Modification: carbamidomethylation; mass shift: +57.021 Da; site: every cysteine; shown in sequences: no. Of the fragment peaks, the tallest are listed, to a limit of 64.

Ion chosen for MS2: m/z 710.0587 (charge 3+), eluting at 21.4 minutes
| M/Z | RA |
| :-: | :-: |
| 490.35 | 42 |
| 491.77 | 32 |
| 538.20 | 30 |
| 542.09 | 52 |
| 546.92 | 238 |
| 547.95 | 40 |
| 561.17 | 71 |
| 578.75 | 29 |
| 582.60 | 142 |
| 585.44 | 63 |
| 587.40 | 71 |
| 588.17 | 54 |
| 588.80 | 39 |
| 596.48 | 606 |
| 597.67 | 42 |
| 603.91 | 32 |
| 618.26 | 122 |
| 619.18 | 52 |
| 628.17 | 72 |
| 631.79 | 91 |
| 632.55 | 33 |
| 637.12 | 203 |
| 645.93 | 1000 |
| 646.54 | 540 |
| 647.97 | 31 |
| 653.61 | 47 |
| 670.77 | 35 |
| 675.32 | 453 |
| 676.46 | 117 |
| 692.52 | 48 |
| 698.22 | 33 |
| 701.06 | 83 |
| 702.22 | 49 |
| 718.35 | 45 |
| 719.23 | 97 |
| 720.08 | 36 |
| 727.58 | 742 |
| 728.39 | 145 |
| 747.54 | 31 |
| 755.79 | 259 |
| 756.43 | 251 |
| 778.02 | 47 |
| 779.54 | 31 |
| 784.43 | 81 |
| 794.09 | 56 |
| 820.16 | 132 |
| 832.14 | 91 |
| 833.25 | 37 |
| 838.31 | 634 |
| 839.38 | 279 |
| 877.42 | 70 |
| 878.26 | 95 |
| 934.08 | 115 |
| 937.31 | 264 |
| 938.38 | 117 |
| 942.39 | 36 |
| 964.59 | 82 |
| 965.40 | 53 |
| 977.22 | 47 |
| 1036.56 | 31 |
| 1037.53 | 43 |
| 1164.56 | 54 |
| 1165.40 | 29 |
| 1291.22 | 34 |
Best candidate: LGKDKHVSVQVVYGGADISR
P(correct): 99%
Formula: C93H154N28O29; Theoretical neutral mass: 2127.1437 Da
Interpreted peaks:
- y4, 490.35
- b10²⁺, 546.92
- y5, 561.17
- y11²⁺, 582.60
- b11²⁺, 596.48
- y6, 618.26
- y6 13C, 619.18
- b12²⁺, 645.93
- y7, 675.32
- y7 13C, 676.46
- b13²⁺, 727.58
- b14²⁺, 755.79
- b15²⁺, 784.43
- y15²⁺, 794.09
- b16²⁺, 820.16
- y8, 838.31
- y8 13C, 839.38
- b17²⁺, 877.42
- b18²⁺, 934.08
- y9, 937.31
- y9 13C, 938.38
- b9, 964.59
- b9 13C, 965.40
- y10, 1036.56
- y11, 1164.56
- y11 13C, 1165.40

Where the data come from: The sample was prepared from Trichococcus patagoniensis. Sample details: strain: DSM 18806T; material: cells; treatment: growth at 0 °C; extract: French press lysate, in-gel tryptic digest; fraction: gel slice b. Enzyme: trypsin. Data were collected with CID fragmentation on LTQ Orbitrap. Low-resolution MS/MS; allow 0.5 m/z on fragment masses.